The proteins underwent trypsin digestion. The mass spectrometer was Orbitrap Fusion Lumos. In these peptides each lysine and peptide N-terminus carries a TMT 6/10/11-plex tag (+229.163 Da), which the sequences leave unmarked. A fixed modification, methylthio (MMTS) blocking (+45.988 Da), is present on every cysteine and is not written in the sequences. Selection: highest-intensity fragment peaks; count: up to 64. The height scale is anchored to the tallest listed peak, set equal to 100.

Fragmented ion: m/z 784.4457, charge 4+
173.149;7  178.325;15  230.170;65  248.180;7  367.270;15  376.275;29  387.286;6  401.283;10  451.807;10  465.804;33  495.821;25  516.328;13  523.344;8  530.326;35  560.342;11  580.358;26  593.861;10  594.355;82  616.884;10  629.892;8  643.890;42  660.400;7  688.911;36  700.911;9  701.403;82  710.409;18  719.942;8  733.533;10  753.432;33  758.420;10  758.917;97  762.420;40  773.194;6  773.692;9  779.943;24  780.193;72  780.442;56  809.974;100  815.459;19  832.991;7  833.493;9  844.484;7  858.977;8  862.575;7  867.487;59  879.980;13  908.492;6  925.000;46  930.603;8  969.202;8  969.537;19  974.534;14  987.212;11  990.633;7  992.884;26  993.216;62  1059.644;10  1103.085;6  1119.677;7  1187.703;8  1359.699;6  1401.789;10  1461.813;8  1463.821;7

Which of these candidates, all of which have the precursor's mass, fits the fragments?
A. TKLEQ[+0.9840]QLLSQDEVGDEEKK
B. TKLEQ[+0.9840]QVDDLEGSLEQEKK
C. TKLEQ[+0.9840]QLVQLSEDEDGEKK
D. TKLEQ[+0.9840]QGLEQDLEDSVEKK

B: TKLEQ[+0.9840]QVDDLEGSLEQEKK.

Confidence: 99%
Fragment ions:
intact tag	230.170
y_2++	367.270
y_1	376.275
b_3++	401.283
b_4++	465.804
y_4++	495.821
b_5++	530.326
y_5++	560.342
b_6++	594.355
y_6++	616.884
b_7++	643.890
y_7++	660.400
y_8++	688.911
b_8++	701.403
y_2	733.533
y_9++	753.432
b_9++	758.917
parent-H2O++++	779.943
parent-NH3++++	780.193
parent-NH3++++ isotope	780.442
y_10++	809.974
b_10++	815.459
y_11-NH3++	858.977
y_3	862.575
y_11++	867.487
b_11++	879.980
b_12++	908.492
y_12++	925.000
b_4	930.603
y_13++	974.534
y_4	990.633
b_5	1059.644
y_15++	1103.085
y_5	1119.677
b_6	1187.703
b_8	1401.789